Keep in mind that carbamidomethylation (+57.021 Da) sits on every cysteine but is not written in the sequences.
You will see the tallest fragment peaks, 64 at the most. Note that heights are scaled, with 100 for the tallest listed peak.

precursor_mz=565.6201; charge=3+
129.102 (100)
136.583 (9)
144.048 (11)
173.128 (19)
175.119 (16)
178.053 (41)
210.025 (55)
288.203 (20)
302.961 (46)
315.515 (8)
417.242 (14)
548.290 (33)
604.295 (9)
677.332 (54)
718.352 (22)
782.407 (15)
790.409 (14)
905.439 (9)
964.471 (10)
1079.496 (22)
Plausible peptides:
#1 MKDLKDSSIEMELR	secure, 99%
Modified residues: none | Chemical formula: C70H123N19O25S2 | Monoisotopic mass: 1693.8379 Da | Intensity explained: 45% | Species: Homo sapiens | Precursor neutral mass: 1693.838 Da
Ion assignments: y5 = 677.33, y4 = 548.29, y12²⁺ = 718.35, y9 = 1079.50, y2 = 288.20, y1 = 175.12, y13²⁺ = 782.41, y3 = 417.24, y6 = 790.41, y8 = 964.47, b8 = 905.44, y10²⁺ = 604.30

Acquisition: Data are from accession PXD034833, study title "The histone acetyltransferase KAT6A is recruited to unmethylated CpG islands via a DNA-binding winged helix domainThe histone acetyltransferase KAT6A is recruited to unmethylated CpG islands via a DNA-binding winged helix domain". The sample material stems from Homo sapiens. Affinity purification–mass spectrometry to identify interaction partners of the histone acetyltransferase KAT6A. FLAG-HA-tagged wild-type KAT6A, a winged helix WH1 KQ-AA DNA-binding mutant and a FLAG-HA-GFP control were stably expressed in HEK293 cells and immunoprecipitated, in biological triplicates. The sample: strain: HEK293; material: cells; extract: FLAG immunoprecipitation. Digested with trypsin. Instrument: Q Exactive HF, HCD.